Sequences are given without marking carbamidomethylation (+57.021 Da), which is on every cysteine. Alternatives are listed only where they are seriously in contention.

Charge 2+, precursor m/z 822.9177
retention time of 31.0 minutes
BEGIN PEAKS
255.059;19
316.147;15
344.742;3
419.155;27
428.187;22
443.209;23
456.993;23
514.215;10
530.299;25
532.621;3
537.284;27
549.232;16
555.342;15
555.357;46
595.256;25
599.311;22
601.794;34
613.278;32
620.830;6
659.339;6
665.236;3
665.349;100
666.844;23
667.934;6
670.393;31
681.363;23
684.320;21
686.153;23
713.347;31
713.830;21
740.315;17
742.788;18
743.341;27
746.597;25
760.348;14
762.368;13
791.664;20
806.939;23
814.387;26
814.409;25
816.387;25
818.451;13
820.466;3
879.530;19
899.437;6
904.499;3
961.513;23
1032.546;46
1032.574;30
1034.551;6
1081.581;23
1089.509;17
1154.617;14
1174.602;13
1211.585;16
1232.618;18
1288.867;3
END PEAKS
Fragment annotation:
555.357 y(5)
670.393 y(6) +D
904.499 y(8) +SF
961.513 y(9) +G
1032.546 y(10) +A
1232.618 y(12) +AE
665.349 y(13)++ +P
316.147 b(3) +VSE
613.278 b(6) +PAE
684.320 b(7) +A
814.409 precursor-NH3++
Ranked matches:
#1 VSEPAEAGSFDPLIGR [90%]
Elemental formula: C72H113N19O25
Error: +3.2 ppm
Intensity explained: 31%
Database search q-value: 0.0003
Observed mass: 1643.821 Da

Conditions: The sample was prepared from Nicotiana benthamiana. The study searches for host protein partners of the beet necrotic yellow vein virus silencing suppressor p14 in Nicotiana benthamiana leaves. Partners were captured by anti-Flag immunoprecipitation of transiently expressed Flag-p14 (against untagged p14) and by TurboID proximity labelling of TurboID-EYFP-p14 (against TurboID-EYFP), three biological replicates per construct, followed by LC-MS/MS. Sample conditions: material: leaf; treatment: TurboID-EYFP-p14 (bait); extract: streptavidin enrichment of biotinylated proteins; dose: 200 µM biotin; time: 40 h post-infiltration plus 6 h biotin; method: timsTOF Pro 2, DDA. Cleaved with trypsin.